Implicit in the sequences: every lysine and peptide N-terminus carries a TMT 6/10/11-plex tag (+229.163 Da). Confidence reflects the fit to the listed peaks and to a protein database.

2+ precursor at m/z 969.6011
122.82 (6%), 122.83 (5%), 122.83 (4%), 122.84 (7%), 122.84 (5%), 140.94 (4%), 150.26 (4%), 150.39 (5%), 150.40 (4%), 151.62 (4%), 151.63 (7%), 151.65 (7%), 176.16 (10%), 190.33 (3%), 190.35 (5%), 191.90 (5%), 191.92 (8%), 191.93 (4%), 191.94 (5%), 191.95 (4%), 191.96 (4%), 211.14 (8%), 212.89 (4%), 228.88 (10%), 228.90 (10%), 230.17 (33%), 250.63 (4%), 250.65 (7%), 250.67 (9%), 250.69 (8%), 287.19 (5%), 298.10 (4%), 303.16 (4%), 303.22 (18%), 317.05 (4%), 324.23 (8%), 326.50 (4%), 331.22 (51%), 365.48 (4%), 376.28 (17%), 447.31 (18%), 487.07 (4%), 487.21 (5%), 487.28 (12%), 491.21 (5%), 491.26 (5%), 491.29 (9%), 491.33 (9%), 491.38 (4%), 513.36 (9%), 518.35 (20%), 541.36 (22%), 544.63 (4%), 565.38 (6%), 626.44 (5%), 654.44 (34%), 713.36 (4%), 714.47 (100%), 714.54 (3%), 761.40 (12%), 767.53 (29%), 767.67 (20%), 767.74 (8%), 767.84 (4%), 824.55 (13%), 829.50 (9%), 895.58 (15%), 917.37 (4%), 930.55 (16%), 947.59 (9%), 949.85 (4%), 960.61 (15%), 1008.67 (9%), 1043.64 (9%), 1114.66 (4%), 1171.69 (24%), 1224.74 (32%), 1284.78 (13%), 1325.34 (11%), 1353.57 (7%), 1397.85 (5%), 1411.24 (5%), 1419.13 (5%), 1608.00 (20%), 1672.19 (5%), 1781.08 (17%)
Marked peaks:
mz,ion
376.28,y1 +K
447.31,y2 +A
518.35,y3 +A
714.47,y5 +PV
829.50,y6 +D
930.55,y7 +T
1043.64,y8 +I
1114.66,y9 +A
1171.69,y10 +G
1284.78,y11 +L
1397.85,y12 +I
1608.00,y14 +PI
331.22,b1 +T
541.36,b3 +PI
654.44,b4 +I
767.53,b5 +L
824.55,b6 +G
895.58,b7 +A
1008.67,b8 +I
1224.74,b10 +TD
303.22,a1
513.36,a3
626.44,a4
960.61,p-H2O^2
211.14,int. PI
324.23,int. PII
565.38,int. PIILGA
230.17,intact tag
Call: TPIILGAITDPVAAK
Reliability: probable, 90%
Monoisotopic mass: 1937.1967 Da
Mass error: -4.7 ppm
Backbone bonds with an ion: 12 of 14
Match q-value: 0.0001
Observed mass: 1937.188 Da
Stretches of unproven order: P2-I3, P11-V12

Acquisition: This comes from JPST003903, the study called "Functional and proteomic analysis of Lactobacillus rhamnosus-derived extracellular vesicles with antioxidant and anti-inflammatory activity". Species of origin: Lacticaseibacillus rhamnosus. Sample details: strain: BS-Pro-8 (KCTC 15876BP); material: bacterial vesicles (extracellular vesicles and cell-derived vesicles, pooled); method: TMT 6-plex, nano-LC C18, Orbitrap Exploris 480; tmt channels: extracellular vesicles and cell-derived vesicles. Cleavage enzyme: trypsin. Fragmentation was done with HCD.